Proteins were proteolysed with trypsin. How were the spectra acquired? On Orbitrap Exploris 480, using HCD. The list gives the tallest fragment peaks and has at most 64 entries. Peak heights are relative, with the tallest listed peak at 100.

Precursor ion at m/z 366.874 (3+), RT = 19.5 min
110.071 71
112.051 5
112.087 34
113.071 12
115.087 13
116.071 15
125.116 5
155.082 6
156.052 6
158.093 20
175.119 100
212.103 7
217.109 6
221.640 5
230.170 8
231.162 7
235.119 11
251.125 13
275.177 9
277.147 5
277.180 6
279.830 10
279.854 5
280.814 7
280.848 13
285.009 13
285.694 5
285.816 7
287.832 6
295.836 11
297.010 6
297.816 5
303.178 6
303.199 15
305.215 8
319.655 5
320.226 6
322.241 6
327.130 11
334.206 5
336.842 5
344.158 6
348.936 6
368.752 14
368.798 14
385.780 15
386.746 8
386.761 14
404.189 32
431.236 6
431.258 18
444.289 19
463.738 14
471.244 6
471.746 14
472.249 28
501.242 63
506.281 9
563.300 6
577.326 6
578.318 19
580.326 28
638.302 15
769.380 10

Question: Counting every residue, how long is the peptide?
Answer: 7 residues in total.

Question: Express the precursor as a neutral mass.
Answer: 1097.600 Da [(m/z − 1.00728) × 3].

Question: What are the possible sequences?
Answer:
1. [TMTpro]-RHPGGDR - fairly confident

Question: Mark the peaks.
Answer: 175.119 -> y1; 404.189 -> y4; 501.242 -> y5; 251.125 -> y5 2+; 638.302 -> y6; 319.655 -> y6 2+; 231.162 -> b1 2+; 158.093 -> y1-NH3; 212.103 -> internal-PGG; 327.130 -> internal-PGGD; 110.071 -> immonium H; 112.087 -> immonium R-NH3; 305.215 -> whole tag

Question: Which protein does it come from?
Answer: La-related protein 1 (LARP1, Q6PKG0), residues 655 to 661.

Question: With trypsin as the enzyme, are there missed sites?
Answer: Total missed: 1 (after R1).

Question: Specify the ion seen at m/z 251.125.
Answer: The ion y5 2+ accounts for m/z 251.125: the last 5 residues (PGGDR), charge 2+.